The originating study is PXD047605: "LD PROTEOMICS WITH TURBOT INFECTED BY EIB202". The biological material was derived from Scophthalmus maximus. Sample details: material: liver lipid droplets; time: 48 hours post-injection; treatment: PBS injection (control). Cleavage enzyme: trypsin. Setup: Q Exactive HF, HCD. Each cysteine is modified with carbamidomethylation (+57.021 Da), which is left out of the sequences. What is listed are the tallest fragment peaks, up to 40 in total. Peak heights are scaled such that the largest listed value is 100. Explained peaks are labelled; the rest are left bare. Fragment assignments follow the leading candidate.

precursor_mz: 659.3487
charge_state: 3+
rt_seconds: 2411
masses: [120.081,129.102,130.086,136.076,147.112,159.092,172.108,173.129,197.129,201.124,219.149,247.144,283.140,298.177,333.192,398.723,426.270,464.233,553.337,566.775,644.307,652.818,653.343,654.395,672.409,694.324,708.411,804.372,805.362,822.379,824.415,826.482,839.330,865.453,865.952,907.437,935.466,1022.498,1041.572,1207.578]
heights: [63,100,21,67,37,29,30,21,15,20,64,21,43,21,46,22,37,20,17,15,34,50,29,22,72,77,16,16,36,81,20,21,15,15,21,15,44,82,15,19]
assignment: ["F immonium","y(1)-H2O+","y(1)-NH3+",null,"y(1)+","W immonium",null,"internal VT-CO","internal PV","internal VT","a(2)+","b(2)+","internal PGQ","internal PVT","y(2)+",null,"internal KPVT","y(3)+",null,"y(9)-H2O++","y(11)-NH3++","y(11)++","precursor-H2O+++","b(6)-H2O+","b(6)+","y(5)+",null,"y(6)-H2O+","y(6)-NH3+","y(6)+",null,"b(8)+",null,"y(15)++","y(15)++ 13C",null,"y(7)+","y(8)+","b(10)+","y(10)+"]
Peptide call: FVKPVTPGQSLQTEMWK [99%]
Molecular formula: C91H142N22O25S | Bonds covered: 11 of 16 | Organism: Scophthalmus maximus | Neutral mass: 1975.024 Da | Residues whose order the peaks leave open: F1-V2, K3-T6, T13-E14